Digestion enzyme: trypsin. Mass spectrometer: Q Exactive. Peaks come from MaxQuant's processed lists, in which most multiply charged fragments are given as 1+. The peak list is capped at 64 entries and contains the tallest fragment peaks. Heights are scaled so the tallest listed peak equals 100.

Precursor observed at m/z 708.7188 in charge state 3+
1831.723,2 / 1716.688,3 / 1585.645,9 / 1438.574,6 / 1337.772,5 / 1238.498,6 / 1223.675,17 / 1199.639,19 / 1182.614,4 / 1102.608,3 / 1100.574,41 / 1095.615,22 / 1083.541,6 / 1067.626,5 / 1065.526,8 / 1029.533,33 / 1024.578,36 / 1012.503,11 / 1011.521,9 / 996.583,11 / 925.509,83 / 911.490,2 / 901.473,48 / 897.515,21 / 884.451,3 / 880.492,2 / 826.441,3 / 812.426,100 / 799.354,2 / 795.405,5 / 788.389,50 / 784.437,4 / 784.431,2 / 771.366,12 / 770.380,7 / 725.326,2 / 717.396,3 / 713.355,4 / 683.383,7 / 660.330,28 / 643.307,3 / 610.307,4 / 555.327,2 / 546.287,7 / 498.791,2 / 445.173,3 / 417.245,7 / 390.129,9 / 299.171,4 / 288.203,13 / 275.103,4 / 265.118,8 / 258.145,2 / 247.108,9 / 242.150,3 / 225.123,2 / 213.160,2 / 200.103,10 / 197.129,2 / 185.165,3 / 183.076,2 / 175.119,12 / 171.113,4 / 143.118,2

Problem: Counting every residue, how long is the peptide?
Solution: 18 residues.

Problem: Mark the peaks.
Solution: 175.119 y(1) +R, 288.203 y(2) +I, 417.245 y(3) +E, 546.287 y(4) +E, 660.330 y(5) +N, 788.389 y(6) +Q, 901.473 y(7) +L, 1029.533 y(8) +Q, 1100.574 y(9) +A, 1199.639 y(10) +V, 213.160 b(2) +VI, 555.327 b(5) +RGE, 683.383 b(6) +Q, 812.426 b(7) +E, 925.509 b(8) +I, 1024.578 b(9) +V, 1095.615 b(10) +A, 1223.675 b(11) +Q, 643.307 y(5)-NH3, 770.380 y(6)-H2O, 771.366 y(6)-NH3, 884.451 y(7)-NH3, 1011.521 y(8)-H2O, 1012.503 y(8)-NH3, 1083.541 y(9)-NH3, 1182.614 y(10)-NH3, 795.405 b(7)-NH3, 185.165 a(2), 784.431 a(7), 897.515 a(8), 996.583 a(9), 1067.626 a(10), 143.118 internal VA-CO, 171.113 internal VA, 200.103 internal AQ, 242.150 internal QL, 299.171 internal VAQ

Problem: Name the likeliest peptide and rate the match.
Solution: VIRGEQEIVAQLQNEEIR (99%)